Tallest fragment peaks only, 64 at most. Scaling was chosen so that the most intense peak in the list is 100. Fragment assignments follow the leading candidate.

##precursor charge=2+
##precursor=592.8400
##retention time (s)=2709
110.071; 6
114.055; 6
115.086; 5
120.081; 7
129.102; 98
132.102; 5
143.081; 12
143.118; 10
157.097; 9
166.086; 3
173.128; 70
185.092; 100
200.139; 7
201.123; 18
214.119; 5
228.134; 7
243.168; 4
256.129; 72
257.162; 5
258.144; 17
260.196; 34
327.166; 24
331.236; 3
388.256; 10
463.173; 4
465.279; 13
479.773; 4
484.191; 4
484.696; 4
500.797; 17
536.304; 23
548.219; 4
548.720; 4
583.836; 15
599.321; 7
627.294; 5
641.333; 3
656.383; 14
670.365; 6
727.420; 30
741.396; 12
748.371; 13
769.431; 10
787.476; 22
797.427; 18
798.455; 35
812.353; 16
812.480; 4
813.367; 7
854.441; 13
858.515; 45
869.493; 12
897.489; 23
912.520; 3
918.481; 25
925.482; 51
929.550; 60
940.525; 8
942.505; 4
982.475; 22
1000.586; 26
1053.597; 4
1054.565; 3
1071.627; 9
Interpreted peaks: [(132.102, "y1 +L"), (260.196, "y2 +K"), (331.236, "y3 +A"), (388.256, "y4 +G"), (787.476, "y8"), (858.515, "y9 +A"), (929.550, "y10 +A"), (465.279, "y10(2+)"), (1000.586, "y11 +A"), (500.797, "y11(2+)"), (1071.627, "y12 +A"), (114.055, "b1 +[+42.0106]-A"), (185.092, "b2 +A"), (256.129, "b3 +A"), (327.166, "b4 +A"), (641.333, "b7 +ASR"), (797.427, "b9 +GV"), (854.441, "b10 +G"), (925.482, "b11 +A"), (243.168, "y2-17"), (912.520, "y10-17"), (157.097, "a2"), (228.134, "a3"), (769.431, "a9"), (897.489, "a11"), (583.836, "parent-18(2+)"), (115.086, "AA-28 internal"), (143.081, "AA internal"), (200.139, "AK internal"), (214.119, "AAA internal"), (257.162, "GAK internal")]
First choice: [+42.0106]-AAAAASRGVGAKL - secure, 99%
PTMs: acetylation on the N-terminus
Formula: C50H89N17O16
Calculated mass: 1183.6673 Da
Precursor error: -1.6 ppm
Protein's organism: Homo sapiens
Observed mass: 1183.665 Da

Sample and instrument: Sample organism: Homo sapiens. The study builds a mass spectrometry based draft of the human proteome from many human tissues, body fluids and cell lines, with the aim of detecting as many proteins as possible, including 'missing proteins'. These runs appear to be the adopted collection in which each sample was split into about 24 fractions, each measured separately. The fragmentation method was HCD.